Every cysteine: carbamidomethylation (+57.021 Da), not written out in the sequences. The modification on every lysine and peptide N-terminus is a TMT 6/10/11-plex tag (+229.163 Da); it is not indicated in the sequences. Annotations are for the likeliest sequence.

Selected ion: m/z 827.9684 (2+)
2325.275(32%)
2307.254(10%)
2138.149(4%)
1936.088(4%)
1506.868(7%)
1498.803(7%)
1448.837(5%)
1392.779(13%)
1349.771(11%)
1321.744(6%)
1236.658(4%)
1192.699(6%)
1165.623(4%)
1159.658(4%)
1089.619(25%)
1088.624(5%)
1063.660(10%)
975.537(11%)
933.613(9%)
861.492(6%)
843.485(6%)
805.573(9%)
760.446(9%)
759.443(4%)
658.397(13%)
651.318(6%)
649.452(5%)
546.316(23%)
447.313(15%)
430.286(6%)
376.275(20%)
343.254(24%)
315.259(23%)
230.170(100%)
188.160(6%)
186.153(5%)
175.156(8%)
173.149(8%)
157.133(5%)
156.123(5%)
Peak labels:
m/z 230.170: cleaved tag
m/z 651.318: b3+
m/z 759.443: b9-H2O++
m/z 1349.771: b7+
m/z 1448.837: b8+
Suggested sequence: YEEIVKEVST (prob. 50%)
Precursor neutral mass: 1653.922 Da

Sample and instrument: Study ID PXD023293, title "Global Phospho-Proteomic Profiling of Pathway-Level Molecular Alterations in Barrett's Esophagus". The sample material stems from Homo sapiens. Conditions of this sample: material: esophageal biopsy; multiplexed: Barrett's esophagus, paired adjacent normal and non-Barrett's control biopsies. Peptides were generated by digestion with trypsin. The peptides were measured on Q Exactive HF-X. Charge deconvolution was applied to those fragments whose charge was readable.